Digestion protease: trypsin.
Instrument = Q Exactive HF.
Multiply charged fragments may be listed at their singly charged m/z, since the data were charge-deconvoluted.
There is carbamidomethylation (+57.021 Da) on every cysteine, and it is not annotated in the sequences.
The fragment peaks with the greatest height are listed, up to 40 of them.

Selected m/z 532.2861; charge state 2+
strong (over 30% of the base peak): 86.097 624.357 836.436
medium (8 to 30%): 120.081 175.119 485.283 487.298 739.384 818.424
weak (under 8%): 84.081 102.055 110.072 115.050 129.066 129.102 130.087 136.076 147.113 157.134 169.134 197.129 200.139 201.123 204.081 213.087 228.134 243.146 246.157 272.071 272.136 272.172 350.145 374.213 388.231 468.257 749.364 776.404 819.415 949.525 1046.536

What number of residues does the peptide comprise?
Length: 9 residues.

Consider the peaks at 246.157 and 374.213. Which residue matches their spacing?
Gap of 128.056 observed, consistent with residue mass 128.059 for glutamine (Q).

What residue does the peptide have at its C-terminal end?
It is arginine (R).

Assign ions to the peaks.
836.436 = y7 | 86.097 = immonium L/I | 624.357 = y5 | 818.424 = b7 | 739.384 = y6 | 487.298 = y4 | 175.119 = y1 | 374.213 = y3 | 110.072 = immonium H | 228.134 = b2 | 115.050 = b1 | 350.145 = int. PDH | 200.139 = a2 | 949.525 = y8 | 213.087 = int. PD | 819.415 = y7-NH3 | 246.157 = y2

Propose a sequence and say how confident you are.
1) [Carbamyl]-AIPDHLQAR (prob. 0.85)

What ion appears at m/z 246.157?
For m/z 246.157, the assignment is y2: the last 2 residues (AR), charge 1+.